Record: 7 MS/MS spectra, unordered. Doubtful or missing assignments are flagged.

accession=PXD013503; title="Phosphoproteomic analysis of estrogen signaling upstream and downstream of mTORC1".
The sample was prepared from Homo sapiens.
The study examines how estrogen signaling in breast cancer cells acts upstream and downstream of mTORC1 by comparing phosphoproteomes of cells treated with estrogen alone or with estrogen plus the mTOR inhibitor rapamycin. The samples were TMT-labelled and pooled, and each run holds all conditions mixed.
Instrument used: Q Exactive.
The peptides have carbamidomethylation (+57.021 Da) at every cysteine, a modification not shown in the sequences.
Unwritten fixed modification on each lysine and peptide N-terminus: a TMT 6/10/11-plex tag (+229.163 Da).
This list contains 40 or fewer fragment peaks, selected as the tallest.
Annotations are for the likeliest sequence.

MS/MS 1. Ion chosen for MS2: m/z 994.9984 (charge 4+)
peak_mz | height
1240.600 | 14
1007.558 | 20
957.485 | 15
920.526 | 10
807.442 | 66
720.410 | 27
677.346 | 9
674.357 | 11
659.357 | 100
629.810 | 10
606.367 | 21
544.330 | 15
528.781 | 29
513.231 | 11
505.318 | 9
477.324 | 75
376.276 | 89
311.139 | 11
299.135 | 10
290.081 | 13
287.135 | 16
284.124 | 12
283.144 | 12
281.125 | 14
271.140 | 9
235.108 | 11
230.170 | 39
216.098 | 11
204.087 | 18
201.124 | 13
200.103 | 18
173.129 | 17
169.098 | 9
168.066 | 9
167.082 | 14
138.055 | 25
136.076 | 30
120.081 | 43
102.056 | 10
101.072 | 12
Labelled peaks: none
Possible identities: unidentified

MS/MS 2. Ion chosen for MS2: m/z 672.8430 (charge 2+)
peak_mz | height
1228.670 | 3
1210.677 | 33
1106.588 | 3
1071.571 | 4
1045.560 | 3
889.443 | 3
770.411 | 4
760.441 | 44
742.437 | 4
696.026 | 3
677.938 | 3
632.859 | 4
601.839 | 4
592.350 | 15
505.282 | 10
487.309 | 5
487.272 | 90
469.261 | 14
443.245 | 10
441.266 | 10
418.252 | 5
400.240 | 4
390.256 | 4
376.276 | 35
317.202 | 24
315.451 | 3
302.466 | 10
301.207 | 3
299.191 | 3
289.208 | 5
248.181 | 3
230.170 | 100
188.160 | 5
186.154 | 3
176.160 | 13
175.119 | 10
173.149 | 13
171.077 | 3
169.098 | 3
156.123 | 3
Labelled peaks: [(376.276, "y1"), (592.350, "y3"), (760.441, "y5"), (317.202, "b1"), (418.252, "b2"), (487.309, "y2-H2O"), (742.437, "y5-H2O"), (400.240, "b2-H2O"), (487.272, "b3-H3PO4"), (289.208, "a1"), (390.256, "a2"), (169.098, "PA internal"), (230.170, "tag ion")]
Possible identities:
* STS[Phospho]PASEK (98%)
Matched intensity: 65%; Bonds covered: 5 of 7

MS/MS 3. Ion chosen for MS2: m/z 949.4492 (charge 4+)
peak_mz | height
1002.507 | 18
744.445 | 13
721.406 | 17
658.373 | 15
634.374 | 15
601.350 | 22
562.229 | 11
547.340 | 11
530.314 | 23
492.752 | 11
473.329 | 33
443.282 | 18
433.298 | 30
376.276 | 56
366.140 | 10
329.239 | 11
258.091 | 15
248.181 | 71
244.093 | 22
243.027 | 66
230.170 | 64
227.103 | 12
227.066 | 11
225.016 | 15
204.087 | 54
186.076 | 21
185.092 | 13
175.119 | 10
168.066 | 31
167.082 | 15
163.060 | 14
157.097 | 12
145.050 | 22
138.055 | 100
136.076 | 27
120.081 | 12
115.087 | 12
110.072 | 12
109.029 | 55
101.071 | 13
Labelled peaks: none
Possible identities: not identified

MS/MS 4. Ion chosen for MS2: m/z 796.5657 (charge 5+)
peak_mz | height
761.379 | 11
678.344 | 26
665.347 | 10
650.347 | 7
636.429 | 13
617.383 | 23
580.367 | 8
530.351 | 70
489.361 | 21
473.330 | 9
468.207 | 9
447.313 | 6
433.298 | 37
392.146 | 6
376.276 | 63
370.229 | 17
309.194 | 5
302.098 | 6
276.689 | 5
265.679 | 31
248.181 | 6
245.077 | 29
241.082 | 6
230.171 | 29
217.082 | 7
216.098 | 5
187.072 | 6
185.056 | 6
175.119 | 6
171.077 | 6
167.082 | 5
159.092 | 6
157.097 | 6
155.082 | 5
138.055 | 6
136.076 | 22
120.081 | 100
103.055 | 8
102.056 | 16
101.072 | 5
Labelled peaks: none
Possible identities: no peptide assigned

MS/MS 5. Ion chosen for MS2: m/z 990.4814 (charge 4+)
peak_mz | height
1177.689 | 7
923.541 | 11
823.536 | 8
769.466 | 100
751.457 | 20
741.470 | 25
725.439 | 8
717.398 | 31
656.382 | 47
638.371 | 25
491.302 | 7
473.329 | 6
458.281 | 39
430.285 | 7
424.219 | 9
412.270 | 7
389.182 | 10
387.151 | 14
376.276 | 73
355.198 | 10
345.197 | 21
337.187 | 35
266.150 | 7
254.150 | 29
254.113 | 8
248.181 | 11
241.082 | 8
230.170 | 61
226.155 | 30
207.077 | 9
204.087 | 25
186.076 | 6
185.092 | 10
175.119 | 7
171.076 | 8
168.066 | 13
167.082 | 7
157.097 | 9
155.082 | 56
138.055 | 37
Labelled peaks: none
Possible identities: no confident match

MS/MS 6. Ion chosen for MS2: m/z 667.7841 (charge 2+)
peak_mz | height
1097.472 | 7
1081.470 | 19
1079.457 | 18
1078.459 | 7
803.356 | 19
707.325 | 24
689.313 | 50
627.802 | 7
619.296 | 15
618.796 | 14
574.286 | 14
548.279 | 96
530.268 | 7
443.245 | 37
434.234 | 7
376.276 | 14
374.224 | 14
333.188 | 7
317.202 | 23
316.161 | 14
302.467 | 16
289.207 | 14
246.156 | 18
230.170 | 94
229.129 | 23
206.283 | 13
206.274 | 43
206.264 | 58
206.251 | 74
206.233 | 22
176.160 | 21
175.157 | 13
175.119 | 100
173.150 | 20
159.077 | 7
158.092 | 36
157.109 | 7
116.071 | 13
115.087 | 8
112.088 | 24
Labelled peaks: [(175.119, "y1"), (246.156, "y2"), (333.188, "y3"), (434.234, "y4"), (548.279, "y5"), (317.202, "b1"), (374.224, "b2"), (157.109, "y1-H2O"), (158.092, "y1-NH3"), (229.129, "y2-NH3"), (316.161, "y3-NH3"), (530.268, "y5-H2O"), (443.245, "b3-H3PO4"), (574.286, "b4-H3PO4"), (689.313, "b5-H3PO4"), (803.356, "b6-H3PO4"), (289.207, "a1"), (618.796, "precursor-H3PO4++"), (159.077, "SA internal"), (112.088, "immonium R-NH3"), (230.170, "tag ion"), (619.296, "precursor-H3PO4++ isotope")]
Possible identities:
* SGS[Phospho]MDNTSAR (99%)
Matched intensity: 62%; Bonds covered: 7 of 9

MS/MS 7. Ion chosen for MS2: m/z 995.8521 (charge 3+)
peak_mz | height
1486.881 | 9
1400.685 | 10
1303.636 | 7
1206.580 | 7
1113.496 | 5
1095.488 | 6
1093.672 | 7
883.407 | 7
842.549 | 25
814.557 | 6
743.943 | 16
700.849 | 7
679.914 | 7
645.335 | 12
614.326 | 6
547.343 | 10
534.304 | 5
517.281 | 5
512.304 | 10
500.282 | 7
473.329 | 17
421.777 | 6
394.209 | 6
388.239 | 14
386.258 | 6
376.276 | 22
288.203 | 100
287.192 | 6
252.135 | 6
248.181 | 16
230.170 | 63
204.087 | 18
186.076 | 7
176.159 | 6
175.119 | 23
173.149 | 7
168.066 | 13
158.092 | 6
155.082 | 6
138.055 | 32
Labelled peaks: none
Possible identities: none found